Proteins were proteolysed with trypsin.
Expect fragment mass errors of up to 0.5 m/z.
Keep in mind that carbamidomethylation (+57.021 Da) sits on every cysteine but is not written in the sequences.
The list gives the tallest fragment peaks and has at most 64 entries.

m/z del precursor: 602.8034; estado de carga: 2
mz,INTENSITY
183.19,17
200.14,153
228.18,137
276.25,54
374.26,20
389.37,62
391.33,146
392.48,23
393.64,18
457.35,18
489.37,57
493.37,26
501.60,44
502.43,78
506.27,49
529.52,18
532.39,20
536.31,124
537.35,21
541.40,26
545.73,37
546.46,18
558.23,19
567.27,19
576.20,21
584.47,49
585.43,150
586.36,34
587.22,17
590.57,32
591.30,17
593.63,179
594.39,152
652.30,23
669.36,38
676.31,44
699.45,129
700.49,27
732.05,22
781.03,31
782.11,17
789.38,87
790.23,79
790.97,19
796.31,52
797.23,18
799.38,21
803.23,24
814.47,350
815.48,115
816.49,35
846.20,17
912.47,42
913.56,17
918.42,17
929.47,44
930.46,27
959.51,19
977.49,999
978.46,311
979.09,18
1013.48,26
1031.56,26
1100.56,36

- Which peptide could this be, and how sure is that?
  {"NLYDYFLTR": "99%"}

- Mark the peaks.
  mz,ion
200.14,a2
228.18,b2
276.25,y2
374.26,b3-NH3
389.37,y3
391.33,b3
392.48,b3 M+1
506.27,b4
536.31,y4
537.35,y4 M+1
593.63,precursor-H2O^2+
652.30,b5-NH3
669.36,b5
699.45,y5
700.49,y5 M+1
799.38,b6-NH3
814.47,y6
815.48,y6 M+1
912.47,b7-NH3
913.56,b7-NH3 M+1
929.47,b7
930.46,b7 M+1
959.51,y7-H2O
977.49,y7
978.46,y7 M+1
1013.48,b8-NH3